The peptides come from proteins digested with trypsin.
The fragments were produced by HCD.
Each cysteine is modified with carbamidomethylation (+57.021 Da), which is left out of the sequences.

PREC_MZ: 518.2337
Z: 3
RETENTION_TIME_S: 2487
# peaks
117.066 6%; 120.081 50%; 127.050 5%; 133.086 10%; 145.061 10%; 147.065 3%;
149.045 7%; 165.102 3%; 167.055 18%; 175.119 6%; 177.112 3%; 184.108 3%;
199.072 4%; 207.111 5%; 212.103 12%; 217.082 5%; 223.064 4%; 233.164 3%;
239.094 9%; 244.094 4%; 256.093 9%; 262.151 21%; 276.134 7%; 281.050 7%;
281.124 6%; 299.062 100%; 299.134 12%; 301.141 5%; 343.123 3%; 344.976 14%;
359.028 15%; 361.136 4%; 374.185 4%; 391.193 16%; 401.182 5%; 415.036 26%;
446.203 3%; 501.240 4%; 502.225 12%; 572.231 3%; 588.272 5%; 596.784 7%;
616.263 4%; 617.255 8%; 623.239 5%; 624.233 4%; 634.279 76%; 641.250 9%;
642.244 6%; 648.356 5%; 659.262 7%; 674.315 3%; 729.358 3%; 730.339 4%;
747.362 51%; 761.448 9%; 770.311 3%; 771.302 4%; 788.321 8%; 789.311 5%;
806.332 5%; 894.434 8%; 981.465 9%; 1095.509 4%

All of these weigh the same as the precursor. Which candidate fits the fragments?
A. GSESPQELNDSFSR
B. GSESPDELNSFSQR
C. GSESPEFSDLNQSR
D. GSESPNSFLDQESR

Choice D (GSESPNSFLDQESR).

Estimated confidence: 99%
Fragment matches: a2 (117.066), immonium F (120.081), b2-H2O (127.050), b2 (145.061), y1 (175.119), internal PN-CO (184.108), internal SE-H2O (199.072), internal PN (212.103), internal SE (217.082), internal DQ (244.094), b3-H2O (256.093), y2 (262.151), internal SPN-H2O (281.124), internal SPN (299.134), b4-H2O (343.123), b4 (361.136), y6++ (374.185), y3 (391.193), internal PNSF (446.203), y4-H2O (501.240), y4-NH3 (502.225), b6 (572.231), y10-NH3++ (588.272), y10++ (596.784), y5-H2O (616.263), y5-NH3 (617.255), y5 (634.279), b7-H2O (641.250), b7 (659.262), internal PNSFLD (674.315), y6-H2O (729.358), y6-NH3 (730.339), y6 (747.362), b8-H2O (788.321), b8-NH3 (789.311), b8 (806.332), y7 (894.434), y8 (981.465), y9 (1095.509)